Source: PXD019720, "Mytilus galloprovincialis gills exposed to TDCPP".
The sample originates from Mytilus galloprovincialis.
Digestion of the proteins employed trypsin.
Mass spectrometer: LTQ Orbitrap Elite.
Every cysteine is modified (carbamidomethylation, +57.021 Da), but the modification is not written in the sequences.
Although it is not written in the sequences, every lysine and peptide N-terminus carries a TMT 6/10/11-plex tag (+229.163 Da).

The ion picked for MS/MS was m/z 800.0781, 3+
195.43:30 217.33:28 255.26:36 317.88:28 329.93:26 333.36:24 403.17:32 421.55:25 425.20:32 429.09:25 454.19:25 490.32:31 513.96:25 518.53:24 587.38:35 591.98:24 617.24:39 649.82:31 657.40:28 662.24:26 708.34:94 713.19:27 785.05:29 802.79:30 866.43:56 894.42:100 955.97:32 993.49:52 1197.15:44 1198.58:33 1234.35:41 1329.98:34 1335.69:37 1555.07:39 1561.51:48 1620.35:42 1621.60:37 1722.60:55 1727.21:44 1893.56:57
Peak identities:
490.32: y2 +NK
587.38: y3 +P
708.34: b4
894.42: b5 +W
993.49: b6 +V
866.43: a5
Top hit: EGEYWVLDTSSDVTPNK
Confidence in the match: 90%
Modifications: only the fixed ones; Chemical formula: C101[13C]8H166N22[15N]2O36; Precursor error: +0.8 ppm; Protein match: Uncharacterized protein (MGAL_10B012457, A0A8B6BGR1); Residues whose order the peaks leave open: E1-Y4, L7-T14, N16-K17